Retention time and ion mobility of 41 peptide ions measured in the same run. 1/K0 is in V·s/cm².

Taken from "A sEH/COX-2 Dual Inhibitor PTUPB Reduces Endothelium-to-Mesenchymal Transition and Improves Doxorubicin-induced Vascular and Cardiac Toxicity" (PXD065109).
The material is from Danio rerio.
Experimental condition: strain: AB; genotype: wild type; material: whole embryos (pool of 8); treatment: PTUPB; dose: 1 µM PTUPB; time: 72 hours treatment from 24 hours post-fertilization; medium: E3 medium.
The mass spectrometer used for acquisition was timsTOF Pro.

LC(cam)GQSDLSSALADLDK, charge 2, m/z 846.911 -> 1/K0 1.060, RT 61.5 min
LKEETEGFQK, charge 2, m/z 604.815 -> 1/K0 0.889, RT 21.5 min
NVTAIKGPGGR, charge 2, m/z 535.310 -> 1/K0 0.832, RT 21.5 min
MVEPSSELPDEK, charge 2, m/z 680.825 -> 1/K0 0.907, RT 44.5 min
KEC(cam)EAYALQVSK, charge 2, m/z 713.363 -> 1/K0 0.945, RT 26.6 min
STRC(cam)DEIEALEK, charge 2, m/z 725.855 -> 1/K0 0.950, RT 28.1 min
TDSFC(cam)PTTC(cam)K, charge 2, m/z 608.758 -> 1/K0 0.866, RT 23.8 min
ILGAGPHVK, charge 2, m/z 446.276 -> 1/K0 0.802, RT 23.2 min
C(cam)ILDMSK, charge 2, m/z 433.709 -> 1/K0 0.746, RT 31.0 min
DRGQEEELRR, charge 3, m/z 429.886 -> 1/K0 0.710, RT 62.9 min
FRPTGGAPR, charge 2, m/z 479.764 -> 1/K0 0.802, RT 19.6 min
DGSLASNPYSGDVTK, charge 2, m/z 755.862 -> 1/K0 0.962, RT 40.2 min
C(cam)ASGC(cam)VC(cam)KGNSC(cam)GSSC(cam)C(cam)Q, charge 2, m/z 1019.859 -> 1/K0 1.065, RT 17.6 min
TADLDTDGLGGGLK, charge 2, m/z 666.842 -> 1/K0 0.933, RT 51.9 min
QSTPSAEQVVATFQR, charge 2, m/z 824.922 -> 1/K0 1.005, RT 56.3 min
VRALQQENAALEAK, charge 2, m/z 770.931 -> 1/K0 1.017, RT 25.9 min
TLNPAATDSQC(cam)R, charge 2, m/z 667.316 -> 1/K0 0.900, RT 22.2 min
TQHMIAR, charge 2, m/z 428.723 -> 1/K0 0.755, RT 17.5 min
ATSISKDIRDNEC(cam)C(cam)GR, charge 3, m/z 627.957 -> 1/K0 0.852, RT 22.4 min
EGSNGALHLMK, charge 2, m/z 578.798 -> 1/K0 0.907, RT 27.3 min
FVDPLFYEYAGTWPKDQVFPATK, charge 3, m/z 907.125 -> 1/K0 0.955, RT 68.2 min
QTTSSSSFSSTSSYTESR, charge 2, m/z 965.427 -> 1/K0 1.072, RT 25.5 min
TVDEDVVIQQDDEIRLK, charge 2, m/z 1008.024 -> 1/K0 1.192, RT 63.5 min
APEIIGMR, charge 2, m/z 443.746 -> 1/K0 0.766, RT 32.8 min
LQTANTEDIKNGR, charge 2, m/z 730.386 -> 1/K0 0.996, RT 21.3 min
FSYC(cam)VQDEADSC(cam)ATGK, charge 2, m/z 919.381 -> 1/K0 1.040, RT 43.4 min
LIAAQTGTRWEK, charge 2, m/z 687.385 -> 1/K0 0.984, RT 27.6 min
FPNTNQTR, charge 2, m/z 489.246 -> 1/K0 0.796, RT 20.5 min
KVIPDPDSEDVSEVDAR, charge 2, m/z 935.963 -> 1/K0 1.070, RT 58.2 min
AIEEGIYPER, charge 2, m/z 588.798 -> 1/K0 0.862, RT 49.6 min
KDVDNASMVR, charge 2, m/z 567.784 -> 1/K0 0.849, RT 20.0 min
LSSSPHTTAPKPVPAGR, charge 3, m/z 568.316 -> 1/K0 0.885, RT 21.7 min
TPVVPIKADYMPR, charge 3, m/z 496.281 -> 1/K0 0.788, RT 67.8 min
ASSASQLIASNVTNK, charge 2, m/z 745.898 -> 1/K0 0.974, RT 48.3 min
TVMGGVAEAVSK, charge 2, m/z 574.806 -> 1/K0 0.851, RT 53.6 min
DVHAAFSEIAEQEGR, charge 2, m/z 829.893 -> 1/K0 1.024, RT 61.0 min
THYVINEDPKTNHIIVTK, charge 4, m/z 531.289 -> 1/K0 0.827, RT 68.4 min
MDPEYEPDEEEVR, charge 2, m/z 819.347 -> 1/K0 0.985, RT 41.0 min
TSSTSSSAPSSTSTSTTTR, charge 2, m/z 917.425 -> 1/K0 1.055, RT 18.0 min
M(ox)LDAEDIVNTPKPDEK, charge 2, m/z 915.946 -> 1/K0 1.102, RT 60.1 min
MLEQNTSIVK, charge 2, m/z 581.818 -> 1/K0 0.886, RT 28.3 min